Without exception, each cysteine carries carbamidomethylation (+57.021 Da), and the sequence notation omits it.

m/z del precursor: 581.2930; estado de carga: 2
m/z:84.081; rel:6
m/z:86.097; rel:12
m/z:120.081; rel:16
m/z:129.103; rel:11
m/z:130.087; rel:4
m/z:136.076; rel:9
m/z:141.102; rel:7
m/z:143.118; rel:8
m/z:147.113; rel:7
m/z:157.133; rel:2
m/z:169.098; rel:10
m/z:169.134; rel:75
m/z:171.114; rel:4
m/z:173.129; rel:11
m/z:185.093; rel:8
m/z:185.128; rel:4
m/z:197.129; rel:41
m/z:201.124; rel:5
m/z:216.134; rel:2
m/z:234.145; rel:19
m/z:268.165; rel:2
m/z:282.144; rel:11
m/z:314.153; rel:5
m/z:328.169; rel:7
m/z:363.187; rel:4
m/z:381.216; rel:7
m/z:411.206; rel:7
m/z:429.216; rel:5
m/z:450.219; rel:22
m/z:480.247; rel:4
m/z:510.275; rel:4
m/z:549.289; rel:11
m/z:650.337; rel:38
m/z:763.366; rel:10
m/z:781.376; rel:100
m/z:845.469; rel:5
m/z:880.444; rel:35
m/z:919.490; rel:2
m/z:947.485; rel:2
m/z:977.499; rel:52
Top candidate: [Acetyl]-AAPVMTVSESK (0.99)
Molecular formula: C49H84N12O18S | Precursor error: -2.8 ppm | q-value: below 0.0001
Peak labels:
m/z:84.081; rel:6; label:imm. K-17
m/z:86.097; rel:12; label:?
m/z:120.081; rel:16; label:?
m/z:129.103; rel:11; label:y1-18
m/z:130.087; rel:4; label:y1-17
m/z:136.076; rel:9; label:?
m/z:141.102; rel:7; label:internal AP-28
m/z:143.118; rel:8; label:?
m/z:147.113; rel:7; label:y1
m/z:157.133; rel:2; label:?
m/z:169.098; rel:10; label:internal AP
m/z:169.134; rel:75; label:internal PV-28
m/z:171.114; rel:4; label:?
m/z:173.129; rel:11; label:internal TV-28
m/z:185.093; rel:8; label:b2
m/z:185.128; rel:4; label:?
m/z:197.129; rel:41; label:internal PV
m/z:201.124; rel:5; label:internal TV
m/z:216.134; rel:2; label:y2-18
m/z:234.145; rel:19; label:y2
m/z:268.165; rel:2; label:internal APV
m/z:282.144; rel:11; label:b3
m/z:314.153; rel:5; label:?
m/z:328.169; rel:7; label:internal PVM
m/z:363.187; rel:4; label:y3
m/z:381.216; rel:7; label:b4
m/z:411.206; rel:7; label:?
m/z:429.216; rel:5; label:internal PVMT
m/z:450.219; rel:22; label:y4
m/z:480.247; rel:4; label:y9-18^2
m/z:510.275; rel:4; label:?
m/z:549.289; rel:11; label:y5
m/z:650.337; rel:38; label:y6
m/z:763.366; rel:10; label:y7-18
m/z:781.376; rel:100; label:y7
m/z:845.469; rel:5; label:?
m/z:880.444; rel:35; label:y8
m/z:919.490; rel:2; label:?
m/z:947.485; rel:2; label:?
m/z:977.499; rel:52; label:y9

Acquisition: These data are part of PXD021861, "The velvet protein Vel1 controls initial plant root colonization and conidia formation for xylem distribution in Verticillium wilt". The sample under study is from Verticillium dahliae JR2. Experimental condition: strain: JR2; material: mycelium; medium: potato dextrose medium; time: 72 h growth; extract: GFP-Trap affinity pull-down. Digestion: trypsin. Mass spectrometer: Q Exactive HF. The peak lists were processed by MaxQuant, which moves fragments of known charge to their 1+ m/z.